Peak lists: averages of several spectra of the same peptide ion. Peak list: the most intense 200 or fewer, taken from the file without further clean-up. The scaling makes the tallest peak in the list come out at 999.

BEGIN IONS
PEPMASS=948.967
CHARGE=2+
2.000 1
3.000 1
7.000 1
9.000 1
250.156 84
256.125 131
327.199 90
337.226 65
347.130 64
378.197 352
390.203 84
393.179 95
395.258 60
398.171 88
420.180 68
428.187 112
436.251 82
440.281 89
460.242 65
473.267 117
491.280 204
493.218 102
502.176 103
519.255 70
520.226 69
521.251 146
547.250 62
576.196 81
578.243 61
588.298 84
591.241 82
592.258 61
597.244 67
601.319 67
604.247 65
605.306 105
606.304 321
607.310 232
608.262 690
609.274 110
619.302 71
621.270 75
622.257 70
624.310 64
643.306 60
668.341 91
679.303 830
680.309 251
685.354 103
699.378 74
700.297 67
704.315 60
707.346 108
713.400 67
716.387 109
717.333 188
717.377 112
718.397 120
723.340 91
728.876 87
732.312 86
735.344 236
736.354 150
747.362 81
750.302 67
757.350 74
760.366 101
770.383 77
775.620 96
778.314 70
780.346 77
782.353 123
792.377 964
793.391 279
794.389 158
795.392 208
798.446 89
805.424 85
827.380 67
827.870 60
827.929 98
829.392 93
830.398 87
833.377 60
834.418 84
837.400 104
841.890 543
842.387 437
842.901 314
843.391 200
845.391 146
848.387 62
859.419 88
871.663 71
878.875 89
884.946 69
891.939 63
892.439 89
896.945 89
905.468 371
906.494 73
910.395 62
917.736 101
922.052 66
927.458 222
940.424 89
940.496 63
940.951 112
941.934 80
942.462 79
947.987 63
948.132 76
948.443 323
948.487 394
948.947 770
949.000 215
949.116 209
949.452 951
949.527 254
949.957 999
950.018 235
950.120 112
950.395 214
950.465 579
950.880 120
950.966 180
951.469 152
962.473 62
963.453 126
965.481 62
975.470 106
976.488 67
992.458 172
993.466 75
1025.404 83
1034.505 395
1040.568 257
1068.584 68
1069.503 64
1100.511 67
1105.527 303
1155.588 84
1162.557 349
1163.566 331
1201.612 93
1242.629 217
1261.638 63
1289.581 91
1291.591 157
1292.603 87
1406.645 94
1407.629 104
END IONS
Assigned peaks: b(3) at 378.20, y(3) at 393.18, b(4)-H2O at 473.27, b(4) at 491.28, b(5)-H2O at 588.30, y(5)-NH3 at 591.24, b(5) at 606.30, b(5) isotope at 607.31, y(5) at 608.26, y(5) isotope at 609.27, y(6) at 679.30, y(6) isotope at 680.31, a(6) at 707.35, b(6)-H2O at 717.33, b(6) at 735.34, b(6) isotope at 736.35, y(14)^2 at 760.37, b(7) at 792.38, b(7) isotope at 793.39, b(7) 2nd isotope at 794.39, y(15)-NH3^2 at 833.38, y(15)^2 at 841.89, y(15)^2 isotope at 842.39, y(15)^2 2nd isotope at 842.90, y(15)^2 3rd isotope at 843.39, b(8)-H2O at 845.39, y(8) at 905.47, precursor-NH3^2 at 940.42, precursor^2 at 948.95, precursor^2 isotope at 949.45, precursor^2 2nd isotope at 949.96, b(9) at 992.46, b(9) isotope at 993.47, y(9) at 1034.51, b(10) at 1105.53, y(11) at 1162.56, y(11) isotope at 1163.57, y(12) at 1291.59, y(12) isotope at 1292.60, y(13) at 1406.65, y(13) isotope at 1407.63
Candidate peptides:
1. TLYLDEGAEILASQDMK	99%
Modifications: none
Monoisotopic mass: 1895.9186 Da
Explained intensity: 53%

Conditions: In terms of species, the sample is from Zea mays. Fragmentation = CID.